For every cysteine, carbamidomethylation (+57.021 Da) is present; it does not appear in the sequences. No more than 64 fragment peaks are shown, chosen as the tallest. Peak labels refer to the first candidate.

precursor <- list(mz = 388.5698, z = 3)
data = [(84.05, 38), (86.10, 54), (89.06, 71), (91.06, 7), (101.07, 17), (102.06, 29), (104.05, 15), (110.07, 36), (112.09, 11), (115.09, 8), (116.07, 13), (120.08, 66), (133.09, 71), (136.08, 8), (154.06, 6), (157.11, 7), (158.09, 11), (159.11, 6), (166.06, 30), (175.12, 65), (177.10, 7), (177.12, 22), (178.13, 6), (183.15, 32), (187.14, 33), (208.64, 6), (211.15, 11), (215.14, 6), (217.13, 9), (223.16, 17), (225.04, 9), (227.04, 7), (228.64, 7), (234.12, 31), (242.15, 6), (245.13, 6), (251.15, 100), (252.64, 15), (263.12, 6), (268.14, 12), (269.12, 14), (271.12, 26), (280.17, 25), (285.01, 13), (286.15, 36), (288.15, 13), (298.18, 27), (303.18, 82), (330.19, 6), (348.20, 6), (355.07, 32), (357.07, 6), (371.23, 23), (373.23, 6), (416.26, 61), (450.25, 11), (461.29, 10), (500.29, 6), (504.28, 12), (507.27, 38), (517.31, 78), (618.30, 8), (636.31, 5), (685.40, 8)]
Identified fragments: 84.05 imm Q-NH3 | 86.10 imm L/I | 101.07 imm Q | 110.07 imm H | 112.09 imm R-NH3 | 157.11 y1-H2O | 158.09 y1-NH3 | 175.12 y1 | 208.64 y3++ | 223.16 a2 | 251.15 b2 | 280.17 int(PIS-H2O) | 286.15 y2-NH3 | 298.18 int(PIS) | 303.18 y2 | 330.19 b3-H2O | 348.20 b3 | 416.26 y3 | 461.29 b4 | 500.29 y4-NH3 | 517.31 y4 | 685.40 y6-H2O
Ranking:
#1 LHPISVTLQR	0.99
Calculated monoisotopic mass: 1162.6822 Da | Precursor error: +4.6 ppm | Share of listed intensity explained: 48% | Bond coverage: 7 of 9 | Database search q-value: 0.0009 | From protein: Cholesterol side-chain cleavage enzyme, mitochondrial (Cyp11a1, Q9QZ82) | Stretches of unproven order: L1-H2, S5-V6

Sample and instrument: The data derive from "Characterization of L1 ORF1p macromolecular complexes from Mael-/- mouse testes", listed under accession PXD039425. The biological source of the sample is Mus musculus. The peptides come from proteins digested with trypsin. Mass spectrometer: Q Exactive. Fragmentation method: HCD.